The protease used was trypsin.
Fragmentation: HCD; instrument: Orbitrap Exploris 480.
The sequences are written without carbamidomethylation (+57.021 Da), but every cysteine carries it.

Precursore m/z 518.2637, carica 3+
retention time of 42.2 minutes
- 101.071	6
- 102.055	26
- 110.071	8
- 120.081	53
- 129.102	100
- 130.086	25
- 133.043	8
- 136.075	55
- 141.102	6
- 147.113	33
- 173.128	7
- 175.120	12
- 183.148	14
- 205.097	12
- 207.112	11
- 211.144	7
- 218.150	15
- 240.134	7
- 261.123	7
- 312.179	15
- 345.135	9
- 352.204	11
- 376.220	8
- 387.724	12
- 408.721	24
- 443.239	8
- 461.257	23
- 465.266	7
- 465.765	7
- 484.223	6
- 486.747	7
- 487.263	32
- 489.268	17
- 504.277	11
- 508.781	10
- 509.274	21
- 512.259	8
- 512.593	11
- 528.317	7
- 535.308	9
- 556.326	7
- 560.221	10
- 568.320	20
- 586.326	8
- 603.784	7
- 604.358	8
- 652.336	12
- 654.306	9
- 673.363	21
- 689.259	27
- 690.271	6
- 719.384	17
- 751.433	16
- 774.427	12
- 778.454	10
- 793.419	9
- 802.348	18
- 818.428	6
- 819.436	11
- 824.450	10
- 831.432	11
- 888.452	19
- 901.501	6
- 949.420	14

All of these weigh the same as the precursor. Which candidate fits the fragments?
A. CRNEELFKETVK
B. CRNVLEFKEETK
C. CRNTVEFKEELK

Candidate A, CRNEELFKETVK. For the b and y ions, the match counts are 11 for A, 1 for B and 1 for C.

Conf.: confident
Fragment assignments: 102.06 = immonium E, 120.08 = immonium F, 129.10 = y1-18, 130.09 = y1-17, 133.04 = a1, 147.11 = y1, 345.14 = b5^2, 376.22 = y6^2, 512.26 = prec-18^3, 512.59 = prec-17^3, 560.22 = b4, 603.78 = b9^2, 604.36 = y5, 654.31 = b10^2, 689.26 = b5, 751.43 = y6, 802.35 = b6, 949.42 = b7
Apparently also in the isolation window: FGGTSVGSAPR (2+), giving 175.12 = y1, 205.10 = b2, 487.26 = y5, 586.33 = y6, 673.36 = y7, 831.43 = y9, 888.45 = y10